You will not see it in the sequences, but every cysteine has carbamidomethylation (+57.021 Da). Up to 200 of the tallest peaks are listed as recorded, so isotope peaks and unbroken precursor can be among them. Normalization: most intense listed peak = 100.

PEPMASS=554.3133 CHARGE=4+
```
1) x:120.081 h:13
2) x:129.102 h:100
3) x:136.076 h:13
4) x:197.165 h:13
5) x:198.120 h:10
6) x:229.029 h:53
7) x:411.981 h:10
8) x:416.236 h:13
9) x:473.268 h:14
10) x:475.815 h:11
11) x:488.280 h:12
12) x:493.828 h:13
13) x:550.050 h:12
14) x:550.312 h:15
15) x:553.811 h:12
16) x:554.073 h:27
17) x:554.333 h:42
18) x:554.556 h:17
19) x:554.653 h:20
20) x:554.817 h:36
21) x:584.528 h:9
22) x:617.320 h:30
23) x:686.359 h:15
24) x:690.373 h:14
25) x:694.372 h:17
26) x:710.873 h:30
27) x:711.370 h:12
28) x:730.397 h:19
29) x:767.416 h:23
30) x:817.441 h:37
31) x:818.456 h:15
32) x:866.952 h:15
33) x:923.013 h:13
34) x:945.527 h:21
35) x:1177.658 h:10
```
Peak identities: 488.280 = y4; 617.320 = y5; 730.397 = y6; 817.441 = y7; 945.527 = y8; 473.268 = y8²⁺; 694.372 = y12²⁺; 923.013 = y16²⁺; 120.081 = b2-H2O²⁺; 550.050 = precursor-NH3⁴⁺
Peptide matches:
1. KQIITDKDDLVKSIEELAR	good
Molecular formula: C96H168N26O33; Monoisotopic mass: 2213.2267 Da; Bonds covered: 7 of 18; From protein: Vacuolar protein sorting-associated protein 37A (VPS37A, Q8NEZ2); Taxon: Homo sapiens

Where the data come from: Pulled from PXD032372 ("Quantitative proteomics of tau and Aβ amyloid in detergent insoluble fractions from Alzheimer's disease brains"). The sample analysed here came from Homo sapiens. Conditions of this sample: material: frontal cortex; clinical group: Alzheimer's disease. The peptides result from digestion with Lys-N. Acquisition details: instrument Orbitrap Eclipse, fragmentation HCD.